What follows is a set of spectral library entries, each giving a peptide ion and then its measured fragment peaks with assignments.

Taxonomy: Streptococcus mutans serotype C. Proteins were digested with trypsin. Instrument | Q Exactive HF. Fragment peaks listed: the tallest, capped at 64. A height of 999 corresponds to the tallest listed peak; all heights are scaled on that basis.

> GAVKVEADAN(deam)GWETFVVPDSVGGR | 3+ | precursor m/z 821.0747
175.119 22 y1
185.092 19 internal-PD-CO
195.076 18
213.087 48 internal-PD
219.149 30 b5-H2O²⁺
221.129 45 internal-TF-CO
228.134 20 b3
228.171 25 internal-VK
244.107 20 internal-GW
247.145 29 internal-FV
249.123 69 internal-TF
289.163 48 y3
299.102 24
300.118 20 internal-PDS
316.130 34 internal-WE
344.175 82 y7²⁺
348.193 36 internal-TFV
356.230 20 b4
359.133 20 internal-N(deam)GW
381.178 20
393.711 21 y8²⁺
399.164 37
437.287 19 b5-H2O
455.297 72 b5
475.262 330 y5
488.177 22 internal-N(deam)GWE
543.276 23
571.215 21
573.264 18 y6-NH3
577.284 34
584.340 61 b6
586.294 17
590.292 70 y6
600.286 23 b12²⁺
614.312 25
627.314 23
655.380 56 b7
670.317 50 y7-NH3
687.342 999 y7
706.327 29 b14-H2O²⁺
715.336 28 b14²⁺
752.387 19 b8-H2O
768.376 18
770.401 86 b8
786.411 499 y8
830.426 17
841.443 87 b9
885.479 497 y9
938.451 18 b10-H2O
956.476 42 b10
995.476 31 b11-H2O
1012.500 30
1013.491 160 b11
1032.547 224 y10
1133.596 196 y11
1135.578 21
1181.554 24 b12-H2O
1184.530 18
1199.563 72 b12
1244.609 25
1262.635 69 y12
1328.629 32
1411.646 56 b14-H2O
1429.663 27 b14
Estimated confidence: 0.99